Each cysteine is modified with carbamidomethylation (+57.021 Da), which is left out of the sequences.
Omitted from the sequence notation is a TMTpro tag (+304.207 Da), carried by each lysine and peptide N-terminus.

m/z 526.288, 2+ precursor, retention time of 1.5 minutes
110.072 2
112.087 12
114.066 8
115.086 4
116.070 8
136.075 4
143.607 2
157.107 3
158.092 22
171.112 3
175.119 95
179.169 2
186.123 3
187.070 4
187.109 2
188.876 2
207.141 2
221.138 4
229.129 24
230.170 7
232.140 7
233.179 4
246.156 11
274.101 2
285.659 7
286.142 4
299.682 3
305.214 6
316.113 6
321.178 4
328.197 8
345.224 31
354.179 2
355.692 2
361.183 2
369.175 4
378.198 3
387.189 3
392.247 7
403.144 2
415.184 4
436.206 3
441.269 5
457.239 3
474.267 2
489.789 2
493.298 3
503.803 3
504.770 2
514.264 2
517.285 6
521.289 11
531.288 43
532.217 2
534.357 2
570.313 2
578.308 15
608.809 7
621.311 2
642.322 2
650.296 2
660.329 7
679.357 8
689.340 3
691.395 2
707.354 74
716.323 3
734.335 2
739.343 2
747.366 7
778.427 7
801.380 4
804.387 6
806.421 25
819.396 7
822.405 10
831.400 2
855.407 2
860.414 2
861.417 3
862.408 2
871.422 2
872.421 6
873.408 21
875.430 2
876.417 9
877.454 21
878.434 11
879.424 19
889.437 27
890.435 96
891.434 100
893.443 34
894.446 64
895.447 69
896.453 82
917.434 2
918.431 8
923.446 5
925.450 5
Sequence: SEGEVAR (high, 99%)
Modifications: only the fixed ones
Calculated monoisotopic mass: 1050.5630 Da
Explained intensity: 38%
Source protein: Rab GDP dissociation inhibitor alpha (GDI1, P31150)
Location: 270-276
Neutral mass: 1050.561 Da
Order not fixed by the main ion series: none
Peak labels: immonium R-NH3 at 112.087, y1-H2O at 157.107, y1-NH3 at 158.092, y1 at 175.119, y2-NH3 at 229.129, y2 at 246.156, int. GEV at 286.142, intact tag at 305.214, int. EGE at 316.113, y3-NH3 at 328.197, y3 at 345.224, b1 at 392.247, int. EGEV at 415.184, y4-NH3 at 457.239, y4 at 474.267, a2 at 493.298, y5-NH3 at 514.264, prec-H2O^2 at 517.285, b2 at 521.289, y5 at 531.288, b3 at 578.308, y6-H2O at 642.322, y6 at 660.329, a4 at 679.357, b4-H2O at 689.340, b4 at 707.354, a5 at 778.427, b5 at 806.421, b6 at 877.454

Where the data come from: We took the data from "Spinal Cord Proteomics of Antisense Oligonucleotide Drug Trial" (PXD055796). Sample from Homo sapiens. The proteins underwent trypsin digestion. Precursors were fragmented using HCD; instrument: Orbitrap Astral.